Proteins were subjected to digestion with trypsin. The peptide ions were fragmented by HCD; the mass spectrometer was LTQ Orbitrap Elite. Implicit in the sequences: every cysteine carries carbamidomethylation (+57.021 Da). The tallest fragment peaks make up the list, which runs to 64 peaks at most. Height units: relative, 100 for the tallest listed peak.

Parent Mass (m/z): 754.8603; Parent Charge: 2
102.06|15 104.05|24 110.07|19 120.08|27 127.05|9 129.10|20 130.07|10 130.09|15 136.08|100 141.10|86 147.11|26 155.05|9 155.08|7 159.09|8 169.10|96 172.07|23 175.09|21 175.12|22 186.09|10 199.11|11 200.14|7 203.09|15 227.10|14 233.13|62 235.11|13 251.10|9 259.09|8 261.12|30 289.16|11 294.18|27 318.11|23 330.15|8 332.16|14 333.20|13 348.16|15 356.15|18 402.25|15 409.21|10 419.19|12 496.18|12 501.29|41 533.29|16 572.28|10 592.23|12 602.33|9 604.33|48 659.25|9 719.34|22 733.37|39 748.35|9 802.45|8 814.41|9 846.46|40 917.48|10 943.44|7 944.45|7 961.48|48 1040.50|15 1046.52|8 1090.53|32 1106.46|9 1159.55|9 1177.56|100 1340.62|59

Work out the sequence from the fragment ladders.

Precursor neutral mass is 1507.706 Da (m/z 754.8603, charge state 2+).

y fragments, read from the C-terminus, starting with one water and one proton (19.018):
y1 175.12: +156.10 = R
y2 289.16: +114.04 = N
y3 402.25: +113.09 = L/I
y4 533.29: +131.04 = M
y5 604.33: +71.04 = A
y6 733.37: +129.04 = E
y7 846.46: +113.09 = L/I
y8 961.48: +115.02 = D
y9 1090.53: +129.05 = E
y10 1177.56: +87.03 = S
y11 1340.62: +163.06 = Y
The whole peptide (MH+) lies 168.09 above the last y ion, matching possibly A + P (order not shown)

We read the b series from the N-terminus, starting from a proton (1.007):
b2 169.10: +168.09 = possibly A + P (order not shown)
b3 332.16: +163.06 = Y
b4 419.19: +87.03 = S

These singly charged ions give only part of the sequence: [168.09]YSEDLEAMLNR. I and L are not distinguished.

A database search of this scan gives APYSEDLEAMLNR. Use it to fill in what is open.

The gap of 168.09 is AP, calculated 168.090.
Whole peptide: calculated 1507.698 Da, measured 1507.706.

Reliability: 99%
Peak identities:
mz,ion
102.06,immonium E
104.05,immonium M
136.08,immonium Y
141.10,a2
169.10,b2
175.09,int(AM-CO)
175.12,y1
203.09,int(AM)
233.13,int(PY-CO)
251.10,int(YS)
261.12,int(PY)
289.16,y2
330.15,int(PYS-H2O)
332.16,b3
348.16,int(PYS)
402.25,y3
419.19,b4
533.29,y4
592.23,int(PYSED)
604.33,y5
719.34,y12²⁺
733.37,y6
846.46,y7
944.45,y8-NH3
961.48,y8
1090.53,y9
1159.55,y10-H2O
1177.56,y10
1340.62,y11